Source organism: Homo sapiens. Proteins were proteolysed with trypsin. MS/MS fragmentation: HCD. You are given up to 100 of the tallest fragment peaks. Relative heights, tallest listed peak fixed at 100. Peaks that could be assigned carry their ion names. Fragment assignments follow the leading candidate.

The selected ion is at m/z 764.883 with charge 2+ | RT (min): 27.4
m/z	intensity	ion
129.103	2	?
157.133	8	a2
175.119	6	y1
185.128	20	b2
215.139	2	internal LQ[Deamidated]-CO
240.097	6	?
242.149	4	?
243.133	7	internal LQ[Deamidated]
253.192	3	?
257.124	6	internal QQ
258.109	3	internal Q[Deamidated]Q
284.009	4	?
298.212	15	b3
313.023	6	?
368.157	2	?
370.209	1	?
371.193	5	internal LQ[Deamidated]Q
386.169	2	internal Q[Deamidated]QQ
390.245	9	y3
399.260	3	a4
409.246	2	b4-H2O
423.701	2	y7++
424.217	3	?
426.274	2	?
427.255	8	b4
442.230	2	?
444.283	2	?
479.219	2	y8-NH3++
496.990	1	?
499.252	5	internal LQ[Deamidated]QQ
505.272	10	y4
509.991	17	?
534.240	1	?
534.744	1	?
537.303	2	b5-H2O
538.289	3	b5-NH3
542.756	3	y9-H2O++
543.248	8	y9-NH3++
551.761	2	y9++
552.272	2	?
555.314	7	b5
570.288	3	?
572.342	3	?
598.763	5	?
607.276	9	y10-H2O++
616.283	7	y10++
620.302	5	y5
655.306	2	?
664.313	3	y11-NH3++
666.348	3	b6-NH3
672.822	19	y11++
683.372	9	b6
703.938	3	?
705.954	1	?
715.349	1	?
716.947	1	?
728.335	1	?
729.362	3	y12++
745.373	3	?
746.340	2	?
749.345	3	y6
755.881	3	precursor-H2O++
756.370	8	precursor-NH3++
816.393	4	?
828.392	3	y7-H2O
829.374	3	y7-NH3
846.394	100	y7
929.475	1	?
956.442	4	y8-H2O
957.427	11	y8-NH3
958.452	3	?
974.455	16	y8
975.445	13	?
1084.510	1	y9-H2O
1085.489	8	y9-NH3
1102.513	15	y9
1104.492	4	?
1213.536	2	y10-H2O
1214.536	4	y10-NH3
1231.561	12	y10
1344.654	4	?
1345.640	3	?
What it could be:
* ALLQ[Deamidated]QQPEDDSKR [99%]
Mods: deamidation on Q4; Molecular formula: C63H105N19O25; Calculated mass: 1527.7529 Da; Intensity explained: 76%; Bond coverage: 11 of 12; Protein: Signal recognition particle subunit SRP68 (SRP68, Q9UHB9); Protein's organism: Homo sapiens; Neutral mass: 1527.751 Da; Stretches of unproven order: S11-K12